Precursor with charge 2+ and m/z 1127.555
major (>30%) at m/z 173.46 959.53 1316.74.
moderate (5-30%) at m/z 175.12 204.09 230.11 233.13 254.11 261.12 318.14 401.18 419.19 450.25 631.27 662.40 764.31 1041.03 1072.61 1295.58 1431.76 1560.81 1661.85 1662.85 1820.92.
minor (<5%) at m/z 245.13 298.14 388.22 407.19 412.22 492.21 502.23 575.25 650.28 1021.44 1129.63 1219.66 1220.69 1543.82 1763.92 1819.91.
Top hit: SSPYGTTEDPFIPAELVFGAR
Probability: 0.99
Modified residues: none
Monoisotopic mass: 2253.0954 Da
Matched intensity: 70%
Precursor neutral mass: 2253.095 Da
Order not fixed by the main ion series: S1-Y4, P10-F11, P13-E15, L16-V17, F18-A20
Fragment matches: y1+ 175.12; y4+ 450.25; y6+ 662.40; y9+ 959.53; y10+ 1072.61; y12+ 1316.74; y13+ 1431.76; y14+ 1560.81; y15+ 1661.85; y17+ 1819.91; b5+ 492.21; b12+ 1295.58; b3-H2O+ 254.11; b6-H2O+ 575.25; int. PY-CO 233.13; int. PF 245.13; int. PY 261.12; int. PAE 298.14; int. PYG 318.14; int. PYGT 419.19; y15+ M+1 1662.85; y17+ M+1 1820.92

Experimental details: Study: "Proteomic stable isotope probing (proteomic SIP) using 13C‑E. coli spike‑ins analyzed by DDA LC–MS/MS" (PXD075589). Recorded for this sample: organism: mouse gut microbiome with Escherichia coli spike-in; material: feces peptides spiked with E. coli peptides; treatment: 13C-labeled E. coli peptide spike-in; dose: 2 atom% 13C. Digestion enzyme: trypsin. Fragment spectra were generated by HCD and measured on Orbitrap Fusion.